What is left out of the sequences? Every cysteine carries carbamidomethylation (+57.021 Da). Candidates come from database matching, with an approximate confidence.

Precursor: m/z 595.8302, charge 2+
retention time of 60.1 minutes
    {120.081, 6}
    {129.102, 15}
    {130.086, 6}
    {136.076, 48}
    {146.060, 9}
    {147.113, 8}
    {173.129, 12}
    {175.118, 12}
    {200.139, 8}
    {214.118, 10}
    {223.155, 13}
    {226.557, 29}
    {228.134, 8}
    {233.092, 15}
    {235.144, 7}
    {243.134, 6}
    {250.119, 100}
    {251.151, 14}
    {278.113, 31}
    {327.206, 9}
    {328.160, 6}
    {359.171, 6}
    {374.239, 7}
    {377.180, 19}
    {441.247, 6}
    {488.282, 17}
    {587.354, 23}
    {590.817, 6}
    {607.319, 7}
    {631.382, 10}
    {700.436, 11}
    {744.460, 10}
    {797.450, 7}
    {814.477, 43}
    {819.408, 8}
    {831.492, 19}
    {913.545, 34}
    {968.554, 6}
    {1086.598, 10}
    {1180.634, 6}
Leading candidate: NYVNIVNNLK
Estimated confidence: 0.60
Close rivals: NYVNLVNNLK (prob. 0.35)
The I/L forms fit the peaks equally well.
Peak assignments (top candidate): 129.102 -> y1-H2O, 130.086 -> y1-NH3, 136.076 -> immonium Y, 147.113 -> y1, 200.139 -> internal-NI-CO, 214.118 -> internal-VN, 228.134 -> internal-NI, 250.119 -> a2, 278.113 -> b2, 328.160 -> internal-VNN, 359.171 -> b3-H2O, 374.239 -> y3, 377.180 -> b3, 441.247 -> internal-NIVN, 488.282 -> y4, 587.354 -> y5, 700.436 -> y6, 797.450 -> y7-NH3, 814.477 -> y7, 913.545 -> y8

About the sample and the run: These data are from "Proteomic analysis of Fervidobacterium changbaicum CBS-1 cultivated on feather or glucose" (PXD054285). The origin of the sample is Fervidobacterium changbaicum. Sample conditions: strain: CBS-1; genome: CP026721. Cleavage enzyme: trypsin. Spectrometer: Orbitrap Exploris 480.